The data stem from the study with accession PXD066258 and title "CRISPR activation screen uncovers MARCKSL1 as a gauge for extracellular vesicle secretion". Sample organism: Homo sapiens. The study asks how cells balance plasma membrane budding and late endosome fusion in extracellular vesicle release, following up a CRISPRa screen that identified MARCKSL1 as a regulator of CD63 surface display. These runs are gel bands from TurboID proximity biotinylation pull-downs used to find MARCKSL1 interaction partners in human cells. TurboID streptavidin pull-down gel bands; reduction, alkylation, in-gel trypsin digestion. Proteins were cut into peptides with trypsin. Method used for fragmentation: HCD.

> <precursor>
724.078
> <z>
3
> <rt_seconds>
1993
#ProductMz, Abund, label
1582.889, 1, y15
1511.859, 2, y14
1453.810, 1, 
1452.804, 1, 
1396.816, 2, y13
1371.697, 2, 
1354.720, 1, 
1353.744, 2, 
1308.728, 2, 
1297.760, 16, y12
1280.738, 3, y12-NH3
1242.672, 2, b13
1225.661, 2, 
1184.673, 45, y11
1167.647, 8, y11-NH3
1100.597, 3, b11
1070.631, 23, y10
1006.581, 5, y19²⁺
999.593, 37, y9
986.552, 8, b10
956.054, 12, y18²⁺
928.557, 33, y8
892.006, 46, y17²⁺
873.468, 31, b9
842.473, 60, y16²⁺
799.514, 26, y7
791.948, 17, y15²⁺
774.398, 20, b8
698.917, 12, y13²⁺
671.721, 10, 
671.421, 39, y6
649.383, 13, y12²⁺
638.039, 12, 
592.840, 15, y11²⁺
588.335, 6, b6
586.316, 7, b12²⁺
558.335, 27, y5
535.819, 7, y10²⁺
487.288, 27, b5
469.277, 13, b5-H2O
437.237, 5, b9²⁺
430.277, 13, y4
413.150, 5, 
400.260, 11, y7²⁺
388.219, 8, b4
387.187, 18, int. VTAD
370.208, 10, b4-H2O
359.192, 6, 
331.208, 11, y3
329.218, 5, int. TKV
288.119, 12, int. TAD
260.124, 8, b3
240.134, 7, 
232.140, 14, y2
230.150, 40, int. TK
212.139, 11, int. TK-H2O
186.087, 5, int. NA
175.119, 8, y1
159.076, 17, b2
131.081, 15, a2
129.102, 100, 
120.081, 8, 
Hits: {"SATKVTADVINAAEKLQVVGR": "near certain, 99%"}
Elemental formula: C93H164N28O31
Calculated monoisotopic mass: 2169.2117 Da
Matched intensity: 83%
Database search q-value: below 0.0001
Protein match: D-3-phosphoglycerate dehydrogenase (PHGDH, O43175)
Protein's organism: Homo sapiens
Order not fixed by the main ion series: S1-A2